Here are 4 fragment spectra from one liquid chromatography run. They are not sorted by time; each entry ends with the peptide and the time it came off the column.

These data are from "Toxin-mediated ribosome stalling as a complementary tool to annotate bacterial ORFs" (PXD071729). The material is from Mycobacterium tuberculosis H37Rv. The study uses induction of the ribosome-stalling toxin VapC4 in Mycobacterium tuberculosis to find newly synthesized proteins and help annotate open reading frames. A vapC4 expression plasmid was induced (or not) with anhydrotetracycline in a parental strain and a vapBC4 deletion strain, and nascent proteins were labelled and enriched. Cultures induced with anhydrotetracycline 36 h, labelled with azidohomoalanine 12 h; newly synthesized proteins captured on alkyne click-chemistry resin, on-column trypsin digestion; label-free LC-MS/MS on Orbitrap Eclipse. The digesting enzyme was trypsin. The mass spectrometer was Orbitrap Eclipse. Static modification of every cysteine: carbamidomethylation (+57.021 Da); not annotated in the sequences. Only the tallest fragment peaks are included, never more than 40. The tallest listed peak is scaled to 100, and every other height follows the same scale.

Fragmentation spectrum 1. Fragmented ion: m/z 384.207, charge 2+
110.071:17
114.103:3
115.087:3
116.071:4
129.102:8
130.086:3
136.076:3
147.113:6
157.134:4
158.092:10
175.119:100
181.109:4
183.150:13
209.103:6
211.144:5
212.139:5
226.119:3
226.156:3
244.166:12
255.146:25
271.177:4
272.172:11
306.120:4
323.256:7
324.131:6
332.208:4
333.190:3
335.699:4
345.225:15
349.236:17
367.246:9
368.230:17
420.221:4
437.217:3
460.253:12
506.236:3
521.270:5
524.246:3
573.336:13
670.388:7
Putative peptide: HADLSPK (high)
Matched peaks: {"immonium H": 110.071, "y(1)-H2O": 129.102, "y(1)-NH3": 130.086, "y(1)": 147.113, "a(2)": 181.109, "b(2)": 209.103, "y(2)-H2O": 226.156, "y(2)": 244.166, "b(3)-H2O": 306.120, "b(3)": 324.131, "b(4)": 437.217, "b(5)-H2O": 506.236, "b(5)": 524.246}
Recorded at 82.2 min

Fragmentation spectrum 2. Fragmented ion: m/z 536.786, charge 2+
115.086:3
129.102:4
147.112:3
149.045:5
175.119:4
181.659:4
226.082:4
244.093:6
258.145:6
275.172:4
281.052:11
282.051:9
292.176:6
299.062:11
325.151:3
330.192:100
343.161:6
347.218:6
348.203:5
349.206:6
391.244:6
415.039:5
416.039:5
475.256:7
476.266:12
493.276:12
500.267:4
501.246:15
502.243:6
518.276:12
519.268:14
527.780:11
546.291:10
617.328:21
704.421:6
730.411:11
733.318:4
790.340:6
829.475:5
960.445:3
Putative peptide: QDVLAAAEQK (high)
Matched peaks: {"y(1)-H2O": 129.102, "y(1)": 147.112, "b(2)-H2O": 226.082, "b(2)": 244.093, "y(2)-NH3": 258.145, "y(2)": 275.172, "b(3)-H2O": 325.151, "b(3)": 343.161, "y(4)": 475.256, "precursor-H2O^2+": 527.780, "y(5)": 546.291, "y(6)": 617.328, "y(7)": 730.411, "y(8)": 829.475}
Recorded at 48.7 min

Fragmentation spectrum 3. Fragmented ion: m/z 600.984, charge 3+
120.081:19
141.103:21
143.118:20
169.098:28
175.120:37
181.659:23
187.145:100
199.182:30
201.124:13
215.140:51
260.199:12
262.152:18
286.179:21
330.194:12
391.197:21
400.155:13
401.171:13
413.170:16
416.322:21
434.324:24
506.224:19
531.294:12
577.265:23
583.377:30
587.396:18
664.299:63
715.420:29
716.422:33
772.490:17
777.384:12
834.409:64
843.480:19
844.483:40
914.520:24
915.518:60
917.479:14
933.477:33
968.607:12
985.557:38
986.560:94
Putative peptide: LIAGLDDAVVGLSADESR (high)
Matched peaks: {"y(1)": 175.120, "a(2)": 199.182, "y(2)": 262.152, "y(3)": 391.197, "internal GLDD": 401.171, "y(4)": 506.224, "y(5)": 577.265, "y(6)": 664.299, "y(7)": 777.384, "y(8)": 834.409, "y(9)": 933.477}
Looks chimeric with: TLAAQLANELR (2+, m/z 600.34): b(2) 215.140, b(3) 286.179, y(4) 531.294, y(6) 715.420, y(7) 843.480, y(8) 914.520, y(9) 985.557
Recorded at 111.0 min

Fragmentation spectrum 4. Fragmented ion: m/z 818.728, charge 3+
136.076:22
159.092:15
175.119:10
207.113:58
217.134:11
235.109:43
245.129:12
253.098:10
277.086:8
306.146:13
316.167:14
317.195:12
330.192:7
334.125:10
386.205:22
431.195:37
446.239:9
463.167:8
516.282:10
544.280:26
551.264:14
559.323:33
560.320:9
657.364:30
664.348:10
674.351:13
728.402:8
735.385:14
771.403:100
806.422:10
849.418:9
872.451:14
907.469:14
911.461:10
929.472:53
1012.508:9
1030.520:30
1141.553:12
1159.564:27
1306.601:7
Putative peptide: AYAPFADLIWM[+15.9949]ETGTPDLEAAR (high)
Matched peaks: {"immonium Y": 136.076, "immonium W": 159.092, "y(1)": 175.119, "a(2)": 207.113, "internal PF-CO": 217.134, "b(2)": 235.109, "internal PF": 245.129, "internal M[+15.9949]E": 277.086, "b(3)": 306.146, "internal APF": 316.167, "y(3)": 317.195, "internal WM[+15.9949]": 334.125, "y(7)^2+": 386.205, "internal PFAD": 431.195, "y(4)": 446.239, "internal WM[+15.9949]E": 463.167, "internal PFADL": 544.280, "y(5)": 559.323, "internal PFADLI": 657.364, "y(6)": 674.351, "y(7)": 771.403, "b(8)": 849.418, "y(8)": 872.451, "y(9)-H2O": 911.461, "y(9)": 929.472, "y(10)-H2O": 1012.508, "y(10)": 1030.520, "y(11)-H2O": 1141.553, "y(11)": 1159.564, "y(12)": 1306.601}
Recorded at 129.9 min